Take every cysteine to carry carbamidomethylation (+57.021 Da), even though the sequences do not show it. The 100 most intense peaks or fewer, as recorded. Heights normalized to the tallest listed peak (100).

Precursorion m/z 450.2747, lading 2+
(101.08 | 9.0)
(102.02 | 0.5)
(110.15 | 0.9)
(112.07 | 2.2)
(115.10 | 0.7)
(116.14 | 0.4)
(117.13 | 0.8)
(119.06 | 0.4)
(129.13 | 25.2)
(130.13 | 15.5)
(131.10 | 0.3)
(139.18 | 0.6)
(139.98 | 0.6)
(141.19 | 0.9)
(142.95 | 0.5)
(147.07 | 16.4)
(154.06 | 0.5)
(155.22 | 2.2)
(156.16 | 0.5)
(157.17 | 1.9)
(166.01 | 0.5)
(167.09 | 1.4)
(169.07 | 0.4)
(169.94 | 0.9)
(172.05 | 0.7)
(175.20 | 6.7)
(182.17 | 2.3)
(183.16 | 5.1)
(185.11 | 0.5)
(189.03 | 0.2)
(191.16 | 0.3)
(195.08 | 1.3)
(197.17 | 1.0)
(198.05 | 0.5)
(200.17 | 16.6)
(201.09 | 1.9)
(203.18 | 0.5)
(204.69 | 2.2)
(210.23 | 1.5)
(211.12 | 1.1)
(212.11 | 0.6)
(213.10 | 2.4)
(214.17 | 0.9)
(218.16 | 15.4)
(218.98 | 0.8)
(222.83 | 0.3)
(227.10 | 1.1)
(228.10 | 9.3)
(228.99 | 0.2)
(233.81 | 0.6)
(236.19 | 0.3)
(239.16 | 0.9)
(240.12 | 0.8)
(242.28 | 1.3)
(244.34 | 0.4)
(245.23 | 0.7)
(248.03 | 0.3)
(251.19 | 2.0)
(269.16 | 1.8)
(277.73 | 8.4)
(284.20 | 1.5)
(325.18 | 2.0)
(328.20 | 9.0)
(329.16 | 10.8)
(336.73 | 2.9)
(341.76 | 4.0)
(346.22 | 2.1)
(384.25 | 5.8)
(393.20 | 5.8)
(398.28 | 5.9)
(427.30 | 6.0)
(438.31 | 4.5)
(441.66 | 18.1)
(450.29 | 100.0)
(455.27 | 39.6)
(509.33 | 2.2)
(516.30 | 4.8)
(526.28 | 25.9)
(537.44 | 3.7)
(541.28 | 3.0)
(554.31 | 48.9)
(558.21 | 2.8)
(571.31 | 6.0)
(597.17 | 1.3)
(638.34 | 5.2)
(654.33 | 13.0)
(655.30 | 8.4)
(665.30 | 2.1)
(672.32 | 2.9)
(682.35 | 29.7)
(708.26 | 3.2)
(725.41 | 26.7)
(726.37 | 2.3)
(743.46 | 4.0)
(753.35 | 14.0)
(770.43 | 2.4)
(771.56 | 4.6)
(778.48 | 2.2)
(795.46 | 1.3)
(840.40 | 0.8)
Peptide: RGGLAVQAK, near certain
PTMs: none | Intensity explained: 53% | Backbone bonds with an ion: 6 of 8 | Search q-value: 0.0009
Interpreted peaks: 147.07: y1; 218.16: y2; 346.22: y3; 516.30: y5; 743.46: y8; 384.25: b4; 455.27: b5; 228.10: b5^2+; 554.31: b6; 277.73: b6^2+; 682.35: b7; 341.76: b7^2+; 753.35: b8; 200.17: y2-18; 328.20: y3-18; 329.16: y3-17; 197.17: b2-17; 665.30: b7-17; 654.33: a7; 129.13: a1 or y1-18; 725.41: a8 or y8-18; 441.66: precursor-18^2+

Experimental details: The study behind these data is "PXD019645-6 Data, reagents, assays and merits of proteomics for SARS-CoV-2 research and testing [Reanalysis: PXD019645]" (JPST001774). Digestion was done with trypsin. MS used: Orbitrap Fusion Lumos. Fragment tolerance: 0.5 m/z.